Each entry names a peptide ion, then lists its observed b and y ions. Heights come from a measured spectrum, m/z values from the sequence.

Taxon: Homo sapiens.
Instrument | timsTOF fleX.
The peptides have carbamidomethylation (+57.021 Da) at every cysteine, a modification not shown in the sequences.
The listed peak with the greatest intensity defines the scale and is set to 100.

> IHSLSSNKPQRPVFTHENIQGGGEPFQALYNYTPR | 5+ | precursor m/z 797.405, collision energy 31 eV
> 272.172: 66 <y2>
> 373.219: 46 <y3>
> 536.283: 83 <y4>
> 650.326: 35 <y5>
> 685.349: 100 <y11(2+)>
> 796.439: 67 <b14(2+)>
> 813.389: 67 <y6>
> 926.473: 84 <y7>
> 997.510: 55 <y8>
> 1125.569: 43 <y9>
> 1243.138: 64 <b23(2+)>

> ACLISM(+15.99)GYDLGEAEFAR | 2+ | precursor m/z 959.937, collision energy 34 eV
> 345.159: 35 <b3>
> 393.224: 100 <y3>
> 458.243: 71 <b4>
> 522.267: 78 <y4>
> 545.275: 30 <b5>
> 593.304: 55 <y5>
> 692.311: 66 <b6>
> 722.347: 70 <y6>
> 749.332: 34 <b7>
> 779.368: 64 <y7>
> 892.452: 60 <y8>
> 912.395: 29 <b8>
> 1007.479: 28 <y9>
> 1027.422: 59 <b9>
> 1140.506: 54 <b10>
> 1326.570: 22 <b12>
> 1374.599: 25 <y12>
> 1397.608: 41 <b13>
> 1526.650: 55 <b14>

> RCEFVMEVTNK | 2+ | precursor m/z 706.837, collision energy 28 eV
> 362.203: 60 <y3>
> 692.318: 63 <b5>
> 823.359: 11 <b6>
> 952.402: 76 <b7>
> 1051.470: 100 <b8>
> 1152.518: 64 <b9>

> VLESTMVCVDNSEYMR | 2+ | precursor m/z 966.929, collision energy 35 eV
> 342.202: 100 <b3>
> 429.234: 34 <b4>
> 469.223: 37 <y3>
> 530.282: 23 <b5>
> 661.323: 30 <b6>
> 685.297: 16 <y5>
> 760.391: 55 <b7>
> 914.367: 7 <y7>
> 1013.436: 92 <y8>
> 1019.490: 22 <b9>
> 1173.466: 41 <y9>
> 1248.560: 18 <b11>
> 1272.535: 16 <y10>
> 1403.575: 8 <y11>

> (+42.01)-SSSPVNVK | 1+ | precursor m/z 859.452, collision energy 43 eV
> 360.224: 55 <y3>
> 401.167: 98 <b4>
> 556.345: 79 <y5>
> 614.278: 44 <b6>
> 643.377: 36 <y6>
> 713.346: 100 <b7>
> 730.409: 53 <y7>

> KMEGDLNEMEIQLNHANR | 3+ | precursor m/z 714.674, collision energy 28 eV
> 260.143: 35 <b2>
> 289.162: 28 <y2>
> 306.154: 62 <y5(2+)>
> 360.199: 44 <y3>
> 389.185: 44 <b3>
> 459.205: 59 <b8(2+)>
> 483.267: 44 <y8(2+)>
> 497.258: 37 <y4>
> 524.726: 37 <b9(2+)>
> 547.789: 33 <y9(2+)>
> 561.234: 21 <b5>
> 589.247: 51 <b10(2+)>
> 611.301: 100 <y5>
> 613.309: 43 <y10(2+)>
> 645.789: 28 <b11(2+)>
> 674.318: 35 <b6>
> 709.818: 71 <b12(2+)>
> 724.385: 37 <y6>
> 734.852: 38 <y12(2+)>
> 766.360: 47 <b13(2+)>
> 788.361: 27 <b7>
> 791.394: 37 <y13(2+)>
> 852.443: 63 <y7>
> 877.418: 42 <y15(2+)>
> 891.911: 26 <b15(2+)>
> 917.403: 28 <b8>
> 927.430: 40 <b16(2+)>
> 941.939: 69 <y16(2+)>
> 965.528: 50 <y8>
> 984.451: 39 <b17(2+)>
> 1007.459: 91 <y17(2+)>
> 1048.444: 48 <b9>
> 1094.570: 28 <y9>
> 1177.486: 43 <b10>
> 1225.611: 24 <y10>
> 1290.570: 41 <b11>
> 1418.629: 24 <b12>

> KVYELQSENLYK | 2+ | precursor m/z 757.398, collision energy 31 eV
> 310.176: 73 <y2>
> 391.234: 9 <b3>
> 633.361: 100 <b5>
> 666.346: 91 <y5>
> 753.378: 83 <y6>
> 761.419: 37 <b6>
> 881.436: 74 <y7>
> 977.494: 74 <b8>
> 994.520: 33 <y8>
> 1091.537: 21 <b9>
> 1123.563: 44 <y9>
> 1204.621: 19 <b10>
> 1286.626: 27 <y10>
> 1367.684: 58 <b11>

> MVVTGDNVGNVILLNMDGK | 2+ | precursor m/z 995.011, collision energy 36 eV
> 204.134: 100 <y2>
> 431.232: 8 <b4>
> 564.245: 29 <y5>
> 790.413: 64 <y7>
> 816.392: 11 <b8>
> 903.497: 48 <y8>
> 987.456: 76 <b10>
> 1086.525: 50 <b11>
> 1173.630: 18 <y11>
> 1199.609: 51 <b12>
> 1501.768: 34 <y14>

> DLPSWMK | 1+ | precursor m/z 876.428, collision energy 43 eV
> 326.171: 15 <b3>
> 464.233: 66 <y3>
> 551.265: 41 <y4>
> 599.282: 20 <b5>
> 648.317: 100 <y5>
> 730.323: 5 <b6>
> 761.401: 37 <y6>

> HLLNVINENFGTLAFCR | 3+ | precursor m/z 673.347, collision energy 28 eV
> 251.150: 47 <b2>
> 335.150: 41 <y2>
> 345.719: 55 <b6(2+)>
> 364.234: 42 <b3>
> 402.740: 49 <b7(2+)>
> 467.261: 87 <b8(2+)>
> 478.277: 42 <b4>
> 482.218: 27 <y3>
> 524.283: 100 <b9(2+)>
> 553.255: 61 <y4>
> 577.346: 20 <b5>
> 597.817: 51 <b10(2+)>
> 666.339: 30 <y5>
> 676.852: 67 <b12(2+)>
> 690.430: 72 <b6>
> 767.387: 30 <y6>
> 804.473: 19 <b7>
> 824.408: 77 <y7>
> 933.515: 30 <b8>
> 971.477: 30 <y8>
> 1047.558: 29 <b9>
> 1085.520: 47 <y9>
> 1214.562: 7 <y10>
> 1251.648: 65 <b11>
> 1328.605: 7 <y11>

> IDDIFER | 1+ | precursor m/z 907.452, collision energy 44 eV
> 344.145: 67 <b3>
> 451.230: 19 <y3>
> 457.229: 97 <b4>
> 564.314: 100 <y4>
> 679.341: 62 <y5>
> 733.340: 23 <b6>

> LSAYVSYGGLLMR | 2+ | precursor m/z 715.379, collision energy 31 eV
> 201.123: 100 <b2>
> 272.160: 78 <b3>
> 306.159: 44 <y2>
> 419.243: 47 <y3>
> 435.224: 56 <b4>
> 532.328: 10 <y4>
> 534.292: 68 <b5>
> 589.349: 41 <y5>
> 621.324: 68 <b6>
> 646.370: 87 <y6>
> 784.388: 51 <b7>
> 809.434: 85 <y7>
> 841.409: 85 <b8>
> 896.466: 87 <y8>
> 898.430: 39 <b9>
> 995.534: 72 <y9>
> 1011.515: 83 <b10>
> 1158.598: 41 <y10>
> 1229.635: 37 <y11>
> 1316.667: 46 <y12>

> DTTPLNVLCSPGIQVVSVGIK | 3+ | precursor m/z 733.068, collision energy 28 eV
> 503.319: 51 <y5>
> 528.266: 53 <b5>
> 548.840: 97 <y11(2+)>
> 592.356: 50 <y12(2+)>
> 602.387: 41 <y6>
> 642.309: 43 <b6>
> 672.371: 75 <y13(2+)>
> 701.456: 47 <y7>
> 728.913: 68 <y14(2+)>
> 741.378: 50 <b7>
> 778.447: 72 <y15(2+)>
> 829.514: 42 <y8>
> 854.462: 40 <b8>
> 892.011: 7 <y17(2+)>
> 940.537: 56 <y18(2+)>
> 942.598: 17 <y9>
> 999.620: 15 <y10>
> 1014.492: 76 <b9>
> 1096.672: 100 <y11>
> 1101.525: 22 <b10>
> 1255.599: 42 <b12>